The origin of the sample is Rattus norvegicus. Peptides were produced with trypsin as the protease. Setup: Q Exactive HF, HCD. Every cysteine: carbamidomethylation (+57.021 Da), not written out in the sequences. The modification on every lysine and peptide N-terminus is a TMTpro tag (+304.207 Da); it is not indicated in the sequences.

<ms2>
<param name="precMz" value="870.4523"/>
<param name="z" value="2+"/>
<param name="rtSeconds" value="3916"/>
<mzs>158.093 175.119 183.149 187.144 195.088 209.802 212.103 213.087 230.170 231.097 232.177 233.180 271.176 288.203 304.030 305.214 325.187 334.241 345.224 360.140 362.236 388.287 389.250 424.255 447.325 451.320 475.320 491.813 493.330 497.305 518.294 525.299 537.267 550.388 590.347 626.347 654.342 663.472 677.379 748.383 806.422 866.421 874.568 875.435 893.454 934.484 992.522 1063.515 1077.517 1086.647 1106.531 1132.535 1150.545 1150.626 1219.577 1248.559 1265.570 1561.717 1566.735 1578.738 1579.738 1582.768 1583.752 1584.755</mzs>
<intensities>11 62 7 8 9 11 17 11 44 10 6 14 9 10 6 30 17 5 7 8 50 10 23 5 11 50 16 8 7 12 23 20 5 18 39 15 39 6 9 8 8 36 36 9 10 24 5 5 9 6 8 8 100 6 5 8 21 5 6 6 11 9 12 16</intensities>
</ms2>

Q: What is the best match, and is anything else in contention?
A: {"GLN(deam)SESVTEETLR": "99%"}

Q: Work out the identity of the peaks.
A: 175.119 y1; 362.236 b1; 590.347 b3; 305.214 cleaved tag; 934.484 y8; 389.250 y3; 518.294 y4; 475.320 b2; 447.325 a2; 158.093 y1-NH3; 213.087 TE-H2O internal; 288.203 y2; 231.097 TE internal; 893.454 b6; 677.379 b4; 875.435 b6-H2O; 271.176 y2-NH3; 806.422 b5; 748.383 y6; 360.140 TEE internal; 1248.559 y11-NH3; 334.241 a1; 992.522 b7